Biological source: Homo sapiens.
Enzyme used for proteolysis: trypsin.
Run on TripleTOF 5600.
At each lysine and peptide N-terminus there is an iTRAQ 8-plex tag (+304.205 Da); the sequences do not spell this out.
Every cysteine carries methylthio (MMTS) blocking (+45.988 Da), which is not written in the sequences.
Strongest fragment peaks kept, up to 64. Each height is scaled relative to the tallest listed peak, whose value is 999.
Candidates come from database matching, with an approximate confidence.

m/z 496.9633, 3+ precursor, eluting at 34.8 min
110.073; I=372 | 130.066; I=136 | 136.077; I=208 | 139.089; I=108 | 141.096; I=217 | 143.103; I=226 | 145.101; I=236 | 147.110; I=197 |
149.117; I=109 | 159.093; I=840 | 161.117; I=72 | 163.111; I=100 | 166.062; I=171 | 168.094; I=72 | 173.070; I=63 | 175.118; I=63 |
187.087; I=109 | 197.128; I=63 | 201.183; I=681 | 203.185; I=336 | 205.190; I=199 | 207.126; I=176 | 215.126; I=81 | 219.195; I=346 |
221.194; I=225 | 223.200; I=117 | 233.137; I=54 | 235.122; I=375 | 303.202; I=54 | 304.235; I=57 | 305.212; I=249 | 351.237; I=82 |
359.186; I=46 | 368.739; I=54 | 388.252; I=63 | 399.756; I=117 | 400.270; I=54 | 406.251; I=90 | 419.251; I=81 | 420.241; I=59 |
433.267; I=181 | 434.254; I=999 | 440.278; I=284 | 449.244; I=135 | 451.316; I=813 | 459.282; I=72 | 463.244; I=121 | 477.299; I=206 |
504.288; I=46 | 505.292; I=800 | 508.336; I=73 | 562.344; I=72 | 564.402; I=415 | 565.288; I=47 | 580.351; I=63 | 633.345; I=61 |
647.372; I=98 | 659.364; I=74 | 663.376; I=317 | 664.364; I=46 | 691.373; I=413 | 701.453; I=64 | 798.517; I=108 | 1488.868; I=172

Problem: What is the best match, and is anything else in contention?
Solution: EAWPHIK, probability 99%

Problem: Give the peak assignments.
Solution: imm. H at 110.073; imm. W at 159.093; cleaved tag at 305.212; y3++ at 351.237; y4++ at 399.756; b1+ at 434.254; y1+ at 451.316; b5++ at 463.244; a2+ at 477.299; b2+ at 505.292; y2+ at 564.402; a3+ at 663.376; b3+ at 691.373; y3+ at 701.453; y4+ at 798.517; precursor+ at 1488.868

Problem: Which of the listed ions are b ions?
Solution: b1, b2, b3 and b5.

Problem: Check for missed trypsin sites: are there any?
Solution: Zero.

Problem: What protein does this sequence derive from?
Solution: 6-phosphogluconate dehydrogenase, decarboxylating (PGD, P52209), residues 148 to 154.